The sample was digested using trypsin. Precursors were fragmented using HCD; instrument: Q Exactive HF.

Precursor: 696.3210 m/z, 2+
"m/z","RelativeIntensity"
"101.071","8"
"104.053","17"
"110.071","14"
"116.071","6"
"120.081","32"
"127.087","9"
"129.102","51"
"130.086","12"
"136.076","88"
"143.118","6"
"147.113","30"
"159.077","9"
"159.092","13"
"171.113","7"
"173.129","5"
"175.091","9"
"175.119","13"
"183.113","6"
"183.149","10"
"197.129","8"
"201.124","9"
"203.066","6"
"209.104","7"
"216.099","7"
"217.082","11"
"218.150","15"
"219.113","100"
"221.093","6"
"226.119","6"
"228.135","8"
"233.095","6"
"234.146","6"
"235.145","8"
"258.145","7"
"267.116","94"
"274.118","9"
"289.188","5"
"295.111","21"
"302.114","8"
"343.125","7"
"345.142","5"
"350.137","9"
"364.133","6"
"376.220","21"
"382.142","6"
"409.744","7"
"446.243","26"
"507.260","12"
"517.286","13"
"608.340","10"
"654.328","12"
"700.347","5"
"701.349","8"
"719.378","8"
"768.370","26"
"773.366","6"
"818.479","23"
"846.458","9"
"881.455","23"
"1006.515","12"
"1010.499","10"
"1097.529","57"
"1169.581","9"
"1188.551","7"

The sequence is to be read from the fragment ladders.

Precursor at m/z 696.3210 and 2+, hence neutral mass 1390.627 Da.

y ladder as read from the C-terminus, with water plus a proton (19.018) as the base:
y1 147.113: +128.095 = K
y2 218.150: +71.037 = A
y3 289.188: +71.038 = A
y4 376.220: +87.032 = S
y5 507.260: +131.040 = M
y6 654.328: +147.068 = F
y7 768.370: +114.042 = N
y8 881.455: +113.085 = L/I
y9 1010.499: +129.044 = E
y10 1097.529: +87.030 = S
Remaining mass between the last y ion and MH+: 294.11 = a gap (could be F + M(+15.99), or M + Y, in either order)

The b series goes from the N-terminus, and its starting value is a proton (1.007):
b2 295.111: +294.104 = a gap (could be F + M(+15.99), or M + Y, in either order)
b3 382.142: +87.031 = S

These steps get as far as (294.104 Da)SELNFMSAAK, leaving the gaps open. Read L as L or I.

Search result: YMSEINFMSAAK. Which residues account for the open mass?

YM weighs 294.104, for the gap of 294.104.
Peptide mass: 1390.626 Da (calculated).

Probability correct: 99%
Fragment assignments: 104.053 (M immonium), 120.081 (F immonium), 129.102 (y1-H2O), 130.086 (y1-NH3), 136.076 (Y immonium), 147.113 (y1), 159.077 (internal-SA), 201.124 (y2-NH3), 217.082 (internal-SE), 218.150 (y2), 228.135 (internal-IN), 267.116 (a2), 289.188 (y3), 295.111 (b2), 364.133 (b3-H2O), 376.220 (y4), 382.142 (b3), 507.260 (y5), 654.328 (y6), 768.370 (y7), 881.455 (y8), 1010.499 (y9), 1097.529 (y10)